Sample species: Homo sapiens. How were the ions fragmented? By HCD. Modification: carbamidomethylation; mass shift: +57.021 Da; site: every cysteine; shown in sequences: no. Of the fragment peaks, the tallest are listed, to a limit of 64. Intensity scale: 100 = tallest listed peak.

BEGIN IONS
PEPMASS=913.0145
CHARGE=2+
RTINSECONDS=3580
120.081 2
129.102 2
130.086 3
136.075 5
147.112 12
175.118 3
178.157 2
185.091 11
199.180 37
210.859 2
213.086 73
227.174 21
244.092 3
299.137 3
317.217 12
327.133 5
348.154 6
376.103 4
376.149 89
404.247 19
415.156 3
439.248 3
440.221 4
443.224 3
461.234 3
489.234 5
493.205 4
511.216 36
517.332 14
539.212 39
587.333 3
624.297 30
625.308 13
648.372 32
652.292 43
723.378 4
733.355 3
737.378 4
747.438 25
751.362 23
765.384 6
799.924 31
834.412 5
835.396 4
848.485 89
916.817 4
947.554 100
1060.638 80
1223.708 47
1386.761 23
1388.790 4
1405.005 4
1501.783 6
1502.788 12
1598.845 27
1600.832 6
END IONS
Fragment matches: 129.102 is y1-H2O, 130.086 is y1-NH3, 136.075 is Imm-Y, 147.112 is y1, 185.091 is int PD-CO, 199.180 is a2, 213.086 is int PD, 227.174 is b2, 299.137 is int YY-CO, 317.217 is y3, 327.133 is int YY, 376.149 is int PDY, 404.247 is y4, 439.248 is b4, 489.234 is int LPDY, 517.332 is y5, 539.212 is int PDYY, 648.372 is y6, 652.292 is int PDYYL, 737.378 is a6, 747.438 is y7, 751.362 is int PDYYLV, 765.384 is b6, 799.924 is y14^2, 848.485 is y8, 947.554 is y9, 1060.638 is y10, 1223.708 is y11, 1386.761 is y12, 1501.783 is y13, 1598.845 is y14
Peptide candidates:
#1 LLPDYYLVTVMLSGIK - almost certain, 99%
Mass error: +2.1 ppm
Intensity explained: 84%
Bonds covered: 13 of 15
Protein match: Staphylococcal nuclease domain-containing protein 1 (SND1, Q7KZF4)
Organism: Homo sapiens